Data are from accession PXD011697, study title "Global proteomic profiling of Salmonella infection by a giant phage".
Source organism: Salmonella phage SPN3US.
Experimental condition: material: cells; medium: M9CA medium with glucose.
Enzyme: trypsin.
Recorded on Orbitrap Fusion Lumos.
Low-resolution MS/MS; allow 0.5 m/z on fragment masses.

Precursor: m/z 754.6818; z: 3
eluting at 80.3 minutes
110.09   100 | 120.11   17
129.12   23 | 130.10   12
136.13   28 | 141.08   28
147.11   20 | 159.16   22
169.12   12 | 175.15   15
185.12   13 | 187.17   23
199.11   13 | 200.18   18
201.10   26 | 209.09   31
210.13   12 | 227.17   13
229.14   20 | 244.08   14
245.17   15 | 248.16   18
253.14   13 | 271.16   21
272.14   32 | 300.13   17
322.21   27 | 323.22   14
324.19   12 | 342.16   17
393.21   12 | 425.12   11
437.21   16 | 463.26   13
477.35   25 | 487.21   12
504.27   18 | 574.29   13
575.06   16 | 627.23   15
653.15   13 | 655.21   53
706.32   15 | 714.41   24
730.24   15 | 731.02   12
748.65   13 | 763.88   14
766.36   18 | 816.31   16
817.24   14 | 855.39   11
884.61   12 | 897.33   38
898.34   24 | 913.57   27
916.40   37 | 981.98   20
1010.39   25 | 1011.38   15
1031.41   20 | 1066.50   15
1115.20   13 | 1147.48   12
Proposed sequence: LWHDGDDLYHIMFDQQTK, 99%
Modified residues: none; Theoretical neutral mass: 2261.0212 Da; Order not fixed by the main ion series: L1-W2, D4-Y9, F13-D14
Assignments:
110.09   100 Imm-H | 120.11   17 Imm-F
129.12   23 y1-H2O | 130.10   12 ?
136.13   28 Imm-Y | 141.08   28 ?
147.11   20 y1 | 159.16   22 Imm-W
169.12   12 ? | 175.15   15 ?
185.12   13 ? | 187.17   23 ?
199.11   13 ? | 200.18   18 ?
201.10   26 ? | 209.09   31 ?
210.13   12 ? | 227.17   13 ?
229.14   20 ? | 244.08   14 ?
245.17   15 ? | 248.16   18 y2
253.14   13 ? | 271.16   21 ?
272.14   32 a2 | 300.13   17 b2
322.21   27 ? | 323.22   14 ?
324.19   12 ? | 342.16   17 ?
393.21   12 ? | 425.12   11 ?
437.21   16 b3 | 463.26   13 ?
477.35   25 ? | 487.21   12 y4-NH3
504.27   18 y4 | 574.29   13 y9^2+
575.06   16 ? | 627.23   15 b10^2+
653.15   13 ? | 655.21   53 y16^3+
706.32   15 b6-H2O | 714.41   24 ?
730.24   15 ? | 731.02   12 ?
748.65   13 ? | 763.88   14 ?
766.36   18 y6 | 816.31   16 ?
817.24   14 ? | 855.39   11 ?
884.61   12 ? | 897.33   38 y7
898.34   24 y7 isotope | 913.57   27 y15^2+
916.40   37 ? | 981.98   20 y16^2+
1010.39   25 y8 | 1011.38   15 y8 isotope
1031.41   20 ? | 1066.50   15 ?
1115.20   13 ? | 1147.48   12 y9